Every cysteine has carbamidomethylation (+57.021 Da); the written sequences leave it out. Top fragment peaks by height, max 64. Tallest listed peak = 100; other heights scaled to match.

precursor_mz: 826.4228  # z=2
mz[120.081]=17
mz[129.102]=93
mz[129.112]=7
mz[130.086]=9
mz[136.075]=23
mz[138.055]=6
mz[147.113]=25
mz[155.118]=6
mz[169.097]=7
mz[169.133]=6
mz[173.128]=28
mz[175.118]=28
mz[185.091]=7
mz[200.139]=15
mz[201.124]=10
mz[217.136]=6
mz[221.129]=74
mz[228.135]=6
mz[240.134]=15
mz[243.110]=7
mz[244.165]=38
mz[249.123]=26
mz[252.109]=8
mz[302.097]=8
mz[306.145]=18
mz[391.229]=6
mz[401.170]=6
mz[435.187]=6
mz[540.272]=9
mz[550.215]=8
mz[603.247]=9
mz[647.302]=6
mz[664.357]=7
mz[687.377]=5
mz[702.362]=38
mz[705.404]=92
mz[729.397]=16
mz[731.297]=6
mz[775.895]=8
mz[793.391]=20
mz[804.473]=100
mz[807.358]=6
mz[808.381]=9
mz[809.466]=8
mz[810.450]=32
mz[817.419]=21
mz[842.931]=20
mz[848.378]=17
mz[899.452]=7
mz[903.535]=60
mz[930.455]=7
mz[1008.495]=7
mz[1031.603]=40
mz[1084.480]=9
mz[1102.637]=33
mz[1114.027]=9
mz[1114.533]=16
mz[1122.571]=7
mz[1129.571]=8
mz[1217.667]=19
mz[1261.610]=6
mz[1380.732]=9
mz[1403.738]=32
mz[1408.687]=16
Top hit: TFGEDAQVVGTRFPK
Posterior probability: 99%
Close rivals: -
Chemical formula: C74H114N20O23; Precursor error: -3.3 ppm; Matched intensity: 69%; Observed mass: 1650.831 Da; Stretches of unproven order: G10-R12
Matched peaks:
804.47 → y7
129.10 → y1-H2O
705.40 → y6
221.13 → a2
903.54 → y8
1031.60 → y9
702.36 → y13^2
244.17 → y2
1102.64 → y10
1403.74 → y13
249.12 → b2
147.11 → y1
817.42 → prec-H2O^2
1217.67 → y11
306.15 → b3
120.08 → imm F
848.38 → b8
1408.69 → b13
200.14 → QV-CO internal
130.09 → y1-NH3
603.25 → b6-H2O
302.10 → GED internal
775.90 → y14^2
550.22 → b5
129.11 → imm R
435.19 → b4
1261.61 → b12
731.30 → b7-H2O
228.14 → QV internal
391.23 → y3

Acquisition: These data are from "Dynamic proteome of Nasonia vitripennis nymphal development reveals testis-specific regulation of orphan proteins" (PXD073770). Sample species: Nasonia vitripennis. The protein sample was treated with trypsin for digestion. These spectra were measured on Q Exactive HF.